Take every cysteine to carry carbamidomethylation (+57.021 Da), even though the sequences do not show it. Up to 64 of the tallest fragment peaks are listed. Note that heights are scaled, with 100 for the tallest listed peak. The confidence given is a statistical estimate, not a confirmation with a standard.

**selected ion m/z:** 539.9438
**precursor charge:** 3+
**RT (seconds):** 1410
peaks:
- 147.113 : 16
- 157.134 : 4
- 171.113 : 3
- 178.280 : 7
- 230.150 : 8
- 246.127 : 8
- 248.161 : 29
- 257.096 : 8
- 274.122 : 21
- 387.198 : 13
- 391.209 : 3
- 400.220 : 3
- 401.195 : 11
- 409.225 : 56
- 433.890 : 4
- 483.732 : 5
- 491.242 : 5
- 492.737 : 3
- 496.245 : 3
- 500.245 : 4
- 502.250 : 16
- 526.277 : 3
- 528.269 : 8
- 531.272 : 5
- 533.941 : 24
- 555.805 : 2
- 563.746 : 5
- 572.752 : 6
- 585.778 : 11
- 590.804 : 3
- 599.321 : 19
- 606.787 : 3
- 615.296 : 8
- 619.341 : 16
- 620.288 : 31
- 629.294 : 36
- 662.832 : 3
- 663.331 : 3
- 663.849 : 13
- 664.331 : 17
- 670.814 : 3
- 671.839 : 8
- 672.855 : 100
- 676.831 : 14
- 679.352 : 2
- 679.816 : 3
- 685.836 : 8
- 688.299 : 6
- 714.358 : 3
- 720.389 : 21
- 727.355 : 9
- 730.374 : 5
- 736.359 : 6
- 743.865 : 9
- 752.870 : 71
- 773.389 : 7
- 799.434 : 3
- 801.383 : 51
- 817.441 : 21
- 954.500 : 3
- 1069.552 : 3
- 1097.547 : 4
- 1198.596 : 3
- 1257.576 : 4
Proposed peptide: LCFSRHPTGNSITK 0.99
Modified residues: only the fixed ones | Chemical formula: C69H112N22O21S | Monoisotopic mass: 1616.8093 Da | Precursor mass error: +0.2 ppm | Bond coverage: 12 of 13 | Residues the ladder does not order: G9-N10
Peak annotations:
y1: 147.11
y2-H2O: 230.15
a2: 246.13
y2: 248.16
b2: 274.12
FSR internal: 391.21
y8-H2O^2: 400.22
b6^2: 401.20
y8^2: 409.23
b8-H2O^2: 491.24
b8^2: 500.25
y13^3: 502.25
FSRH internal: 528.27
parent-H2O^3: 533.94
y10^2: 555.81
b10^2: 585.78
y11-NH3^2: 590.80
y11^2: 599.32
y6: 619.34
b11-H2O^2: 620.29
b11^2: 629.29
y12-H2O^2: 663.85
y12^2: 672.86
b12-H2O^2: 676.83
b12^2: 685.84
y7: 720.39
b13-H2O^2: 727.36
b13^2: 736.36
y13-H2O^2: 743.87
y13^2: 752.87
a6: 773.39
y8-H2O: 799.43
b6: 801.38
y8: 817.44
y9: 954.50
b11: 1257.58

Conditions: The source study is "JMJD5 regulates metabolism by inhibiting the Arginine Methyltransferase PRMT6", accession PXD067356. Species in the dataset: Homo sapiens and Mus musculus. The study asks how the dioxygenase JMJD5 acts on its targets and identifies arginine hydroxylation of ISY1, which then inhibits PRMT6. These runs analyse ISY1 in the presence of wild-type or catalytically dead JMJD5, in triplicate, presumably to detect the JMJD5-dependent hydroxylation. Peptides were produced with trypsin as the protease. Fragmentation by HCD; spectra measured on Orbitrap Fusion Lumos.